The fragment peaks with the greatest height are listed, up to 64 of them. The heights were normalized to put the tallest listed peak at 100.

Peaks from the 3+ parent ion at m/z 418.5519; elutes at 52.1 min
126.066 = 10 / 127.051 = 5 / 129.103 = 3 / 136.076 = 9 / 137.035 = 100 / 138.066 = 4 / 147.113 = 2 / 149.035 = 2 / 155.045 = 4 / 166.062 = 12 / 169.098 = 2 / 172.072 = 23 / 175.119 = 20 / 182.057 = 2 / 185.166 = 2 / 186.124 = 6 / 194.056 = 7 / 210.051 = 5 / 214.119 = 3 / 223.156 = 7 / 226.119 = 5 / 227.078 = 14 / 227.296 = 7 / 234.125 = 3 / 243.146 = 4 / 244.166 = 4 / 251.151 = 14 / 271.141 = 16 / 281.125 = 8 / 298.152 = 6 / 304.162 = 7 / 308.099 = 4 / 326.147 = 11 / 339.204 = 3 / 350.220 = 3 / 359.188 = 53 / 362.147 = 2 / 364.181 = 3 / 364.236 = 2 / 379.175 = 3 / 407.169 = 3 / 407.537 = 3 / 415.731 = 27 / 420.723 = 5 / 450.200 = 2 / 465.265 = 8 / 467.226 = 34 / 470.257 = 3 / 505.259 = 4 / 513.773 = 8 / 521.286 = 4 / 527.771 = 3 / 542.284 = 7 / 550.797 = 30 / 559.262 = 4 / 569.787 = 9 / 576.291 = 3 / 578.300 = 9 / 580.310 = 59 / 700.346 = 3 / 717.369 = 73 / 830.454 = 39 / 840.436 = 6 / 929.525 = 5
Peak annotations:
ion	m/z
y1	175.119
y2	304.162
y3	467.226
y4	580.310
y5	717.369
y5++	359.188
y6	830.454
y6++	415.731
y7	929.525
y7++	465.265
y9++	550.797
y3-NH3	450.200
y5-NH3	700.346
y8-NH3++	513.773
y9-NH3++	542.284
b3-NH3	308.099
b4-NH3	407.169
a1	126.066
int(GN)	172.072
int(NV-CO)	186.124
int(NV)	214.119
int(LH-CO)	223.156
int(LH)	251.151
int(GNV)	271.141
int(VLH)	350.220
int(LHL)	364.236
imm. Y	136.076
Proposed peptide: H(ox)GNVLHLYER 0.90
Elemental formula: C55H84N18O16
Monoisotopic mass: 1252.6313 Da
Share of listed intensity explained: 63%
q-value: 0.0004
Observed mass: 1252.634 Da
Stretches of unproven order: G2-N3

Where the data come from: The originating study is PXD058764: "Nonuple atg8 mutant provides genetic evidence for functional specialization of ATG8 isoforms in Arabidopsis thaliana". The sample material stems from Arabidopsis thaliana. Digest: trypsin. Note that the data were acquired on Orbitrap Exploris 480 with HCD fragmentation.